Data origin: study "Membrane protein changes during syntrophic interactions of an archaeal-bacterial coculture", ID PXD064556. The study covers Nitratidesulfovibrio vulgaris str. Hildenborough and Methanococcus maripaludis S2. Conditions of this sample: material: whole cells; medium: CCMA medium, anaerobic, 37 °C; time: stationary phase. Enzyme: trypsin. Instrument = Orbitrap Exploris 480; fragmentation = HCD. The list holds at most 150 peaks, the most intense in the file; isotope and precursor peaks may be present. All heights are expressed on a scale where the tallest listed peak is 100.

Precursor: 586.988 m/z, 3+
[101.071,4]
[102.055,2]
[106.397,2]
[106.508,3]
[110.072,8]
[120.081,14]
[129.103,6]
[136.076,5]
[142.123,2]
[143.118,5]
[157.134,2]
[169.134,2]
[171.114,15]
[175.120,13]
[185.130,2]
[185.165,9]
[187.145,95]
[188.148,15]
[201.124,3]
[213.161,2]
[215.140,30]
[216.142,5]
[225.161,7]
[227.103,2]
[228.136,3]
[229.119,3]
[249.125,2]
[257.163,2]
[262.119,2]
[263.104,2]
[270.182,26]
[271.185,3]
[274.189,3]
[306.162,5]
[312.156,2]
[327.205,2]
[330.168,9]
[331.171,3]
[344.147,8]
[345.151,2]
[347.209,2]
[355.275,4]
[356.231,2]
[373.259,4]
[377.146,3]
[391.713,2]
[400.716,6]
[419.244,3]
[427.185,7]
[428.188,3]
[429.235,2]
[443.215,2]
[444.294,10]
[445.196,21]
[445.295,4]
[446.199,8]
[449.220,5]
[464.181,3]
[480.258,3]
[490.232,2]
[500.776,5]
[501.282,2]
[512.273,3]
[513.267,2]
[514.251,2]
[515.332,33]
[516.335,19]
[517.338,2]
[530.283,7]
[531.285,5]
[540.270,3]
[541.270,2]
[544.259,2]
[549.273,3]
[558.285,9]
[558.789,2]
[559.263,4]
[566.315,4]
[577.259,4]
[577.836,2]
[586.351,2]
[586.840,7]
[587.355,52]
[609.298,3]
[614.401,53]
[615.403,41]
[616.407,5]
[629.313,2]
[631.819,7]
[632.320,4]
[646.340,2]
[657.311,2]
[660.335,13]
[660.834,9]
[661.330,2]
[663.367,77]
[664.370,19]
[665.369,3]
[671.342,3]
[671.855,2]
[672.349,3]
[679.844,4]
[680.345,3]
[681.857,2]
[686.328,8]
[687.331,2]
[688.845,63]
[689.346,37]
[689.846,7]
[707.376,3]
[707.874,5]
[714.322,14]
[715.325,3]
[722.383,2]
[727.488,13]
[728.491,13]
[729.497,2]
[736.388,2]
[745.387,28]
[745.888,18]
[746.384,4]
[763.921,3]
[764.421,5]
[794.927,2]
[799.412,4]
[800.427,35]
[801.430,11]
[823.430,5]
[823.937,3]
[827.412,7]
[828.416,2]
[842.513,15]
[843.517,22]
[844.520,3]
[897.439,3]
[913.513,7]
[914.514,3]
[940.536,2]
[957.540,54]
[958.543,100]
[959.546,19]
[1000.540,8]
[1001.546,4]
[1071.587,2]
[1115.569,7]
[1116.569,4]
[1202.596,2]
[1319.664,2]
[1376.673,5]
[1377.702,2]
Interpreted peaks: 175.120 y1 +R | 306.162 y2 +M | 419.244 y3 +I | 566.315 y4 +F | 663.367 y5 +P | 800.427 y6 +H | 400.716 y6++ | 913.513 y7 +L | 1000.540 y8 +S | 500.776 y8++ | 1115.569 y9 +D | 558.285 y9++ | 631.819 y10++ +F | 1319.664 y11 +G | 660.335 y11++ | 1376.673 y12 +G | 688.845 y12++ | 745.387 y13++ +I | 794.927 y14++ +V | 530.283 y14+++ | 823.430 y15++ +G | 171.114 b2 +LG | 270.182 b3 +V | 646.340 y5-NH3 | 679.844 y12-H2O++ | 736.388 y13-H2O++ | 143.118 a2 | 228.136 internal IGG | 262.119 internal GGF | 327.205 internal GVIG | 377.146 internal GGFD | 110.072 imm(H) | 120.081 imm(F) | 271.185 b3 M+1 | 501.282 y8++ M+1 | 558.789 y9++ M+1 | 632.320 y10++ M+1 | 660.834 y11++ M+1 | 661.330 y11++ M+2 | 664.370 y5 M+1 | 665.369 y5 M+2 | 680.345 y12-H2O++ M+1 | 689.346 y12++ M+1 | 689.846 y12++ M+2 | 745.888 y13++ M+1 | 746.384 y13++ M+2 | 801.430 y6 M+1 | 823.937 y15++ M+1 | 914.514 y7 M+1 | 1001.546 y8 M+1 | 1116.569 y9 M+1
Candidate peptides:
1. LGVIGGFDSLHPFIMR, 0.99
Mods: none
Molecular formula: C82H127N21O20S
Monoisotopic mass: 1757.9287 Da
Intensity explained: 38%
Backbone bonds with an ion: 15 of 15
Protein match: ABC transporter, periplasmic substrate-binding protein (DVU_2384, Q729G7)
Position in protein: 71-86
Species: Nitratidesulfovibrio vulgaris
Residues whose order the peaks leave open: none
Looks chimeric with: TLDDIVAAVVR (2+, m/z 586.34): 215.140 b2 | 274.189 y2 | 330.168 b3 | 373.259 y3 | 444.294 y4 | 445.196 b4 | 515.332 y5 | 614.401 y6 | 727.488 y7 | 842.513 y8 | 957.540 y9